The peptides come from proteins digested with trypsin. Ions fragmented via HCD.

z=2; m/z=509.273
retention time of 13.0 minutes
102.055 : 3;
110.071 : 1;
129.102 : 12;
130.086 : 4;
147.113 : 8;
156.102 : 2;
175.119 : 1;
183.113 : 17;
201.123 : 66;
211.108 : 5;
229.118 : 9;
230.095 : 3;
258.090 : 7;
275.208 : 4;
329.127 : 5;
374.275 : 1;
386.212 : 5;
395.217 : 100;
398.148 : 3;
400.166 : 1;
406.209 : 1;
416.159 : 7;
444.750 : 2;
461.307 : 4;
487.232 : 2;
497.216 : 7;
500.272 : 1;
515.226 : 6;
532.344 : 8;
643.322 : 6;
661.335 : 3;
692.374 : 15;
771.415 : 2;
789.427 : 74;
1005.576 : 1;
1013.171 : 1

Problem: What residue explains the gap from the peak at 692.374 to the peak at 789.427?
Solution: The two peaks differ by 97.053; this matches proline (P), residue mass 97.053.

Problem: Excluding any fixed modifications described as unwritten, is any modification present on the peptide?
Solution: Yes, the peptide bears carbamidomethylation on C4.

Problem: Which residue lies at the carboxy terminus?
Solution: Lysine (K).

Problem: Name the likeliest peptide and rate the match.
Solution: EVPC[+57.0215]ASVKK [confident, 99%]

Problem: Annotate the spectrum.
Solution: 102.055 is a(1), 129.102 is y(1)-H2O, 130.086 is y(1)-NH3, 147.113 is y(1), 201.123 is a(2), 211.108 is b(2)-H2O, 229.118 is b(2), 230.095 is internal PC[+57.0215]-CO, 258.090 is internal PC[+57.0215], 275.208 is y(2), 329.127 is internal PC[+57.0215]A, 374.275 is y(3), 386.212 is y(7)-H2O^2, 395.217 is y(7)^2, 416.159 is internal PC[+57.0215]AS, 444.750 is y(8)^2, 461.307 is y(4), 500.272 is precursor-H2O^2, 515.226 is internal PC[+57.0215]ASV, 532.344 is y(5), 643.322 is internal PC[+57.0215]ASVK, 692.374 is y(6), 771.415 is y(7)-H2O, 789.427 is y(7)

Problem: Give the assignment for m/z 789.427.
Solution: The ion at m/z 789.427 is y(7), corresponding to the last 7 residues (PCASVKK), charge 1+.